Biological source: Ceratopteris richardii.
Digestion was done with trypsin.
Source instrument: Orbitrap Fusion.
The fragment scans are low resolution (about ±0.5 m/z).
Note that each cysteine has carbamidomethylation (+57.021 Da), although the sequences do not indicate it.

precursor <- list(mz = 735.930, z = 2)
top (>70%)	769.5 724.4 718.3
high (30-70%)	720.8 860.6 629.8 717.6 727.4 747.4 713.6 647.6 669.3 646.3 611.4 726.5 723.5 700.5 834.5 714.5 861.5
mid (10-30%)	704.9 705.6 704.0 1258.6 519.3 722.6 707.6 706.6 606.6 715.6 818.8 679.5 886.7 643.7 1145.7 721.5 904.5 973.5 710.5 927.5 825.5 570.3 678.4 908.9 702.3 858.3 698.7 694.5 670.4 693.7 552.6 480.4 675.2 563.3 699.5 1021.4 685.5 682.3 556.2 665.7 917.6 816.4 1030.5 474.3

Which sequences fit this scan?
LVLGDIITSLNGQK (0.99)

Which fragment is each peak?
611.4 = b6, 629.8 = y12++, 646.3 = y6, 679.5 = y13++, 724.4 = b7, 747.4 = y7, 825.5 = b8, 860.6 = y8, 861.5 = y8 isotope, 973.5 = y9, 1145.7 = y11, 1258.6 = y12